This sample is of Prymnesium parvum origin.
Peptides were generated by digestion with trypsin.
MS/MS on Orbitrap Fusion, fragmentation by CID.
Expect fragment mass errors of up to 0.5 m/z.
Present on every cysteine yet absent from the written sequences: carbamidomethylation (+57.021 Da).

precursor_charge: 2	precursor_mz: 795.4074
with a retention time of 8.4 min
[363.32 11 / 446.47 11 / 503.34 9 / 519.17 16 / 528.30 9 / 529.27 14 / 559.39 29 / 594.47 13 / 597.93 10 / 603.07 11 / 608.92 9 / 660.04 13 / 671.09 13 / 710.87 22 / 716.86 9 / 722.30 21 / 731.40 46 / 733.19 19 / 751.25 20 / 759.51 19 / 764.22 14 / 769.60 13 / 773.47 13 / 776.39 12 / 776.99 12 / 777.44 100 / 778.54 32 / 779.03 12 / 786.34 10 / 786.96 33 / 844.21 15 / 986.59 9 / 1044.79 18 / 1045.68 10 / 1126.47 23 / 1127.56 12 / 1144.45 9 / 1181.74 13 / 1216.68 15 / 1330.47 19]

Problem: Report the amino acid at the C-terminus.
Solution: Lysine, i.e. K.

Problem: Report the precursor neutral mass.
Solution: 1588.800 Da = 2 × (m/z − 1.00728).

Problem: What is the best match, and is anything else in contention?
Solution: VATHHNQAATIANNK
Chance of being right: 0.99
Other contenders: n/a

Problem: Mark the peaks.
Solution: 731.40 y(7), 559.39 y(5), 1126.47 b(11)-H2O, 1044.79 y(10), 1181.74 y(11), 446.47 y(4), 786.34 prec-H2O²⁺, 1045.68 y(10) M+1, 528.30 b(5)-H2O, 1144.45 b(11)

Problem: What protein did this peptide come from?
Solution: Uncharacterized protein (AB1Y20_001022, A0AB34K736), residues 99 to 113.